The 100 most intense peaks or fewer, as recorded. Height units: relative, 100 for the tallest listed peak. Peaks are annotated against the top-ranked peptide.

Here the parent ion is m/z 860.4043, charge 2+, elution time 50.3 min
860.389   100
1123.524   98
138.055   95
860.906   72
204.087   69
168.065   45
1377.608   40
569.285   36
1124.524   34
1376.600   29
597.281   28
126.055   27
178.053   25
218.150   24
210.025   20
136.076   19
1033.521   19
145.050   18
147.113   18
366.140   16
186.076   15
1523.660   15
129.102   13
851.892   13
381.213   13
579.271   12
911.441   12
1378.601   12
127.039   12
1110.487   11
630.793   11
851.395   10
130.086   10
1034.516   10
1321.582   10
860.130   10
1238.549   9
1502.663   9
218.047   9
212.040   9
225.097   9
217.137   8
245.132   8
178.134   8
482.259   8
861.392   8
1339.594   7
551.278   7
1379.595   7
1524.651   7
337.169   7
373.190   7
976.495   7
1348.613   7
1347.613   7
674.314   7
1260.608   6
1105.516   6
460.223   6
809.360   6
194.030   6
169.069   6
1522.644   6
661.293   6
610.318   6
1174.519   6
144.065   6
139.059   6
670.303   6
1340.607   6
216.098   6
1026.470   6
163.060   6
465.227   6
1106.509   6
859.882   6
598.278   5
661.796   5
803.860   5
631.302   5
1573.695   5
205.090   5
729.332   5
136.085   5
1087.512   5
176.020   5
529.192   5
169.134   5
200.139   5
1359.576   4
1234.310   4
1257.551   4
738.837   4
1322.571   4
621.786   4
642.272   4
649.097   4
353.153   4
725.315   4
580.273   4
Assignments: y_1 (147.113); y_2 (218.150); y_3 (381.213); y_4 (482.259); y_5 (610.318); y_8 (911.441); y_9 (1026.470); y_10 (1123.524); y_11²⁺ (630.793); y_12 (1347.613); y_12²⁺ (674.314); y_14²⁺ (803.860); b_2 (245.132); b_3 (373.190); b_4 (460.223); b_5 (597.281); b_7 (809.360); b_10 (1110.487); b_11 (1238.549); b_12 (1339.594); b_12²⁺ (670.303); b_13 (1502.663); b_14 (1573.695); y_1-H2O (129.102); y_1-NH3 (130.086); y_2-H2O (200.139); y_10-H2O (1105.516); y_11-H2O²⁺ (621.786); y_13-H2O²⁺ (729.332); b_5-H2O (579.271); b_12-H2O (1321.582); b_12-H2O²⁺ (661.293); a_2 (217.137); a_5 (569.285); parent-H2O²⁺ (851.395); parent-NH3²⁺ (851.892); int PDTAEQ (642.272); Y immonium (136.076); b_5-H2O+i (580.273); b_12-H2O²⁺+i (661.796); y_10+i (1124.524); b_12+i (1340.607); y_12+i (1348.613)
Match: LMQSHPDTAEQTYAK
Confidence in the match: 99%
Other possibilities: n/a
Mods: none; Cleavages seen: 12 of 14; Taxon: Drosophila melanogaster; Precursor neutral mass: 1718.794 Da

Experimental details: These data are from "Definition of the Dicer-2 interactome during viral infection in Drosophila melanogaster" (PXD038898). Origin (species): Drosophila melanogaster. The sample: material: whole adult flies; extract: anti-GFP immunoprecipitate. Protease used: trypsin. Instrument: Q Exactive.